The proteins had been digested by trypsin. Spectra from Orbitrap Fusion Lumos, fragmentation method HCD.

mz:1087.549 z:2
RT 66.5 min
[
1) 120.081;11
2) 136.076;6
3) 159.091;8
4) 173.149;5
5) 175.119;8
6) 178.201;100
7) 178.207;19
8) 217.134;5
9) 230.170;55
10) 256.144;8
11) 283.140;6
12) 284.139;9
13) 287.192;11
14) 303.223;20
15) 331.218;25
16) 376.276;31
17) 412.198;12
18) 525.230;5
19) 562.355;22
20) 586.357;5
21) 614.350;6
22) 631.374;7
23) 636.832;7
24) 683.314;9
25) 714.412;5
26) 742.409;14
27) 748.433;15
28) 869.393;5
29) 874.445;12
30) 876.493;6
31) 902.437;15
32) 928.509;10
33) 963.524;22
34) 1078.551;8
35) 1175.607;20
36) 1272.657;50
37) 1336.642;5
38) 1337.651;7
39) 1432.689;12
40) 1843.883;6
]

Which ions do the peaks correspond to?
ion	m/z
y1	376.28
y2	562.36
y3	748.43
y4	876.49
y5	963.52
y6	1078.55
y7	1175.61
y8	1272.66
y8^2+	636.83
y9	1432.69
y12	1843.88
b1	331.22
b3	614.35
b4	742.41
b5	902.44
a1	303.22
a3	586.36
a4	714.41
a5	874.45
int PW-CO	256.14
int PW	284.14
int PWQ	412.20
int PPDSQ	525.23
W immonium	159.09
cleaved tag	230.17

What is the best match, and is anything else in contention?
{"(tmt)-TPWQC(cam)PPDSQWWK(tmt)": 0.99}

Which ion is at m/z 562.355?
The peak at m/z 562.355 is y2: the last 2 residues (WK), charge 1+.

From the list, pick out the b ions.
b1, b3, b4 and b5.